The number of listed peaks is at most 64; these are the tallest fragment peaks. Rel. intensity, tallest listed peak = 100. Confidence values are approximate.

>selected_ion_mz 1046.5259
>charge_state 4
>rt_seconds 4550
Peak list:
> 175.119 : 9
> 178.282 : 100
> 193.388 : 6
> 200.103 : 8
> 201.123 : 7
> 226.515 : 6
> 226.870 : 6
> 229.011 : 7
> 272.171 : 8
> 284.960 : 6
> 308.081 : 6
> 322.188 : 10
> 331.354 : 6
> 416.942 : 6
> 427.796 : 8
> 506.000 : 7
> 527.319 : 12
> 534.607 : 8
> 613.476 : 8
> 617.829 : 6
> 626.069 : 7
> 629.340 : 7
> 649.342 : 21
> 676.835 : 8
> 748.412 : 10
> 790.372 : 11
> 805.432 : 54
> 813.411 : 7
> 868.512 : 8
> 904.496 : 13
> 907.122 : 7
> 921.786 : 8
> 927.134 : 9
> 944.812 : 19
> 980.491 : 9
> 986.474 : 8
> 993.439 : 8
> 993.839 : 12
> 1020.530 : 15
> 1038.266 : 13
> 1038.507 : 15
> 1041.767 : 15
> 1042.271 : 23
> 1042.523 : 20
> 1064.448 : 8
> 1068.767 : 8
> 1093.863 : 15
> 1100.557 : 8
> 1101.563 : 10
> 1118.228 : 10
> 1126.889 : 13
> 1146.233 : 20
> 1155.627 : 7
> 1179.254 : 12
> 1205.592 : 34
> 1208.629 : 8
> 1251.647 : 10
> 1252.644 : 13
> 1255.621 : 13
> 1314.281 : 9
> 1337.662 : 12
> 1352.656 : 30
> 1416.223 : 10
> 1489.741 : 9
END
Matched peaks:
m/z 175.119: y1 +R
m/z 322.188: y2 +F
m/z 649.342: y6
m/z 748.412: y7 +V
m/z 805.432: y8 +G
m/z 904.496: y9 +V
m/z 1205.592: y12 +GED
m/z 1352.656: y13 +F
m/z 676.835: y13^2
m/z 200.103: b2 +AQ
m/z 1416.223: b25^2
m/z 1489.741: b26^2 +F
m/z 1093.863: b29^3 +GED
m/z 1126.889: b30^3 +V
m/z 1042.271: precursor-NH3^4
m/z 1042.523: precursor-NH3^4+i
Best match: AQM(ox)TM(ox)IQAITDALRTELKNDENVLVFGEDVGVNGGVFR
Estimated probability: 0.60
Neutral mass: 4182.074 Da

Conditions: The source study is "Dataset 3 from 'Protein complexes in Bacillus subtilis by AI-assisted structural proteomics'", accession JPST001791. The sample is from Bacillus subtilis subsp. subtilis str. 168. Experimental condition: strain: 168; material: cells, soluble proteome; treatment: in-cell crosslinking with DSSO; extract: crosslinked peptides enriched by cation exchange and size exclusion chromatography. enzyme=trypsin. These spectra were measured on Orbitrap Fusion Lumos.